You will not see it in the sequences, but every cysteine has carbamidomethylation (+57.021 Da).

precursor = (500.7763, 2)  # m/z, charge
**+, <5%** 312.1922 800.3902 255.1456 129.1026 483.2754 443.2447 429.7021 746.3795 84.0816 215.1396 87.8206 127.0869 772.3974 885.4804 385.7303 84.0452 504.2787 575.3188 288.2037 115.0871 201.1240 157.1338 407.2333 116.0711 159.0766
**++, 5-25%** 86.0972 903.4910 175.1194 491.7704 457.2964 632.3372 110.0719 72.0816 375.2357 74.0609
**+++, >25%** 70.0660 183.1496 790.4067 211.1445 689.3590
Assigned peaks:
* 70.0660 = imm. P
* 74.0609 = imm. T
* 84.0452 = imm. E-H2O
* 86.0972 = imm. L/I
* 159.0766 = internal-TG
* 175.1194 = y_1
* 183.1496 = a_2
* 201.1240 = internal-SI
* 211.1445 = b_2
* 215.1396 = internal-LT
* 288.2037 = y_2
* 312.1922 = b_3
* 375.2357 = y_3
* 443.2447 = y_9-H2O^2
* 491.7704 = precursor-H2O^2
* 504.2787 = y_4
* 575.3188 = y_5
* 632.3372 = y_6
* 689.3590 = y_7
* 772.3974 = y_8-H2O
* 790.4067 = y_8
* 885.4804 = y_9-H2O
* 903.4910 = y_9
Best match: PLTGGAESIR (confident)
Mods: none; Formula: C42H73N13O15; Error: +3.1 ppm; Matched intensity: 86%; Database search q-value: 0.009; Termini: one end was not made by the enzyme

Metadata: Derived from Candidatus Nitrospira inopinata. Cleavage enzyme: trypsin. Precursors were fragmented using HCD; instrument: Q Exactive HF.